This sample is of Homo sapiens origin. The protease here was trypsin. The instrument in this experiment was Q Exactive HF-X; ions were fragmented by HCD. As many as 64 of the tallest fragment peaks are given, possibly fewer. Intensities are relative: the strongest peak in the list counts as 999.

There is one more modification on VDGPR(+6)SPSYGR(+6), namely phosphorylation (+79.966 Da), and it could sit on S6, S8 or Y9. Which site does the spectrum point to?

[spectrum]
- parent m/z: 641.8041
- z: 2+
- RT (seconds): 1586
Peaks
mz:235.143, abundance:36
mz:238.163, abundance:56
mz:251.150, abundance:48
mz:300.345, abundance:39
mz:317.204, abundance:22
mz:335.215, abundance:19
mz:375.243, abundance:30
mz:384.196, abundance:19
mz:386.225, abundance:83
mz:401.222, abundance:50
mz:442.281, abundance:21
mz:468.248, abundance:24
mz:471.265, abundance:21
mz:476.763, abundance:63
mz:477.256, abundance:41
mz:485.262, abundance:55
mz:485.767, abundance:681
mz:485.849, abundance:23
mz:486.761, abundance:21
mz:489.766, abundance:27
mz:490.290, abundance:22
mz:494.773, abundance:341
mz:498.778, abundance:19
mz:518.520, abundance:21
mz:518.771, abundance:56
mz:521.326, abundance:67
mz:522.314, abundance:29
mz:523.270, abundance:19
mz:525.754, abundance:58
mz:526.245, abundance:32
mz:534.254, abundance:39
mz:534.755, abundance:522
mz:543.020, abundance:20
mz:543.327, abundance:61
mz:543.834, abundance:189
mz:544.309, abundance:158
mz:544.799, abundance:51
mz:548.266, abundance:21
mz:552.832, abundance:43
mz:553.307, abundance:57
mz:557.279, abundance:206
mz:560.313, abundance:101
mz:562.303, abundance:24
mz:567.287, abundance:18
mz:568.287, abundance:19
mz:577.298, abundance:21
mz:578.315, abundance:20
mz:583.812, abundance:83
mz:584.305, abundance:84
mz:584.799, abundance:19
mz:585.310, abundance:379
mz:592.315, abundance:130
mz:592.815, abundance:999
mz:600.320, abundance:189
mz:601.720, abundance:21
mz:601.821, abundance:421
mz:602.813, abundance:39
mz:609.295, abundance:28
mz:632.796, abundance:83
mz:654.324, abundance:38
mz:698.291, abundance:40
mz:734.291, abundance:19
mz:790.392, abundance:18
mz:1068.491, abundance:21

A fit to y5 at 585.310 and b6 at 698.291 is obtained with S6 and not with S8. It is S6, and not Y9, that fits y3 at 401.222, y5 at 585.310 and b6 at 698.291. The position is S6, as in VDGPR(+6)S(ph)PSYGR(+6).

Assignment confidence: 99%
Annotated peaks: 592.815 -> p-H3PO4^2+ | 485.767 -> y9-H3PO4^2+ | 534.755 -> y9^2+ | 585.310 -> y5 | 600.320 -> b6-H3PO4 | 632.796 -> p-H2O^2+ | 525.754 -> y9-H2O^2+ | 238.163 -> y2 | 401.222 -> y3 | 698.291 -> b6 | 654.324 -> y6-H3PO4 | 526.245 -> y9-NH3^2+ | 317.204 -> internal-GPR(+6) | 1068.491 -> y9 | 734.291 -> y6-H2O | 568.287 -> y5-NH3 | 384.196 -> y3-NH3 | 567.287 -> y5-H2O